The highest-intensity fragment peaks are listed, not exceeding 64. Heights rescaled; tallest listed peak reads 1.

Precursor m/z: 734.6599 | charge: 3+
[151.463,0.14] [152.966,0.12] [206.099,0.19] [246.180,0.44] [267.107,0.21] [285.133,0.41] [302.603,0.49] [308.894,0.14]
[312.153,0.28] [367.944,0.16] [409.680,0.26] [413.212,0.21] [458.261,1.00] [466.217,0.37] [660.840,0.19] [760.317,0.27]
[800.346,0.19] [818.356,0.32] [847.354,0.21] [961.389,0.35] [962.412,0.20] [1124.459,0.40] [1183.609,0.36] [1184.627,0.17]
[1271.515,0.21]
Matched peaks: 413.212: y3; 760.317: y6; 847.354: y7; 961.389: y8; 1124.459: y9; 1271.515: y10; 267.107: b2; 818.356: b7; 409.680: b7++; 466.217: b8++; 800.346: b7-H2O
Interpretation: EHHSQAQLFYNSMSEHEK (90%)
Chemical formula: C94H136N28O32S
Mass error: -0.8 ppm
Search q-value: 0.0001
Species: Aspergillus brasiliensis
Observed mass: 2200.958 Da
Stretches of unproven order: E1-H2, H3-Q7, M13-E15, H16-K18

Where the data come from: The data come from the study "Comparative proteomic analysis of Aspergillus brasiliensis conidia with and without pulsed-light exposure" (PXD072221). Species of origin: Aspergillus brasiliensis CBS 101740. Sample details: strain: CBS 101740; material: conidia; treatment: untreated control; dose: 0 J/cm2. Proteolysis: trypsin. Spectra from Q Exactive HF.